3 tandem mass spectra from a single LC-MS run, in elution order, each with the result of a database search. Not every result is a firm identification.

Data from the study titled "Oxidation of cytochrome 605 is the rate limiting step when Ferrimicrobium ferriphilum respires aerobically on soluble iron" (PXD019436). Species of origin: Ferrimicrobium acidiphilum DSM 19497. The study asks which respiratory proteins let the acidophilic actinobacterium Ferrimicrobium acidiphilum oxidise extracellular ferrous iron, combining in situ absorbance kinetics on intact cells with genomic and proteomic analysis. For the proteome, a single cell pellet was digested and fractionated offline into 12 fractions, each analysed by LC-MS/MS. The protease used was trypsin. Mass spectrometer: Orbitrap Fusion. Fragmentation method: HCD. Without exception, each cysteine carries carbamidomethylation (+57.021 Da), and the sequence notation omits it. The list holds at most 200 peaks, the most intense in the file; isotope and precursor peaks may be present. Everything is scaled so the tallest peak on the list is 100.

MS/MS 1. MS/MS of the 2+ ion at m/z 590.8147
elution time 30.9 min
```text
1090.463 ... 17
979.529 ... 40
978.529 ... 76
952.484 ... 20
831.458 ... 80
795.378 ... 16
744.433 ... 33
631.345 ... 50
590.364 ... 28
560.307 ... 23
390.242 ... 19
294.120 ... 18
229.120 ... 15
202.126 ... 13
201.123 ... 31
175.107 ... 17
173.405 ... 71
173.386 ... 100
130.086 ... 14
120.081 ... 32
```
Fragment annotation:
  120.08 imm(F)
  130.09 y_1-NH3
  175.11 a_2
  201.12 y_2-NH3
  229.12 int(DL)
  560.31 y_5
  631.35 y_6
  744.43 y_7
  831.46 y_8
  978.53 y_9
  979.53 y_9 iso1
Peptide call: TTFSIANDLAK, probability 99%
Neutral mass: 1179.615 Da; Peptide ends: one end was not made by the enzyme; Order not fixed by the main ion series: N7-K11

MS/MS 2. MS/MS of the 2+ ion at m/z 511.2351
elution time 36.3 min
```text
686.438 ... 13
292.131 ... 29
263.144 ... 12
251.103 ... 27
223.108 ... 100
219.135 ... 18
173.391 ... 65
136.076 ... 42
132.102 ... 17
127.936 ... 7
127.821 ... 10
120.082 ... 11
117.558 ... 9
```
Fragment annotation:
  120.08 imm(F)
  132.10 y_1
  136.08 imm(Y)
  219.14 y_2
  223.11 a_2
  251.10 b_2
  292.13 int(YQ)
Peptide call: SYYQFNSL, probability 60%
Neutral mass: 1020.456 Da

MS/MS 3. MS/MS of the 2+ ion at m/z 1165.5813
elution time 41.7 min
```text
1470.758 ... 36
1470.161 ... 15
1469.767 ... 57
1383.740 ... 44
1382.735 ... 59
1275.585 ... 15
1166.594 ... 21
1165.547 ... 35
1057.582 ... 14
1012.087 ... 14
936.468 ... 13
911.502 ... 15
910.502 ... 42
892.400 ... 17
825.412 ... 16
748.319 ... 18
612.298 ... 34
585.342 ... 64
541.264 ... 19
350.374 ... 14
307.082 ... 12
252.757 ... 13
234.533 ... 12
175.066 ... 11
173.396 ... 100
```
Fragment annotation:
  585.34 y_5
  748.32 b_6
  910.50 y_8
  911.50 y_8 iso1
  1057.58 y_9
  1382.74 y_12
  1383.74 y_12 iso1
  1469.77 y_13
  1470.76 y_13 iso1
Peptide call: FVDEQEISPEVFPIDPALQ[Deamidated]R, probability 85%
Neutral mass: 2329.148 Da; Order not fixed by the main ion series: F1-E6, P9-V11, P13-D15, P16-R20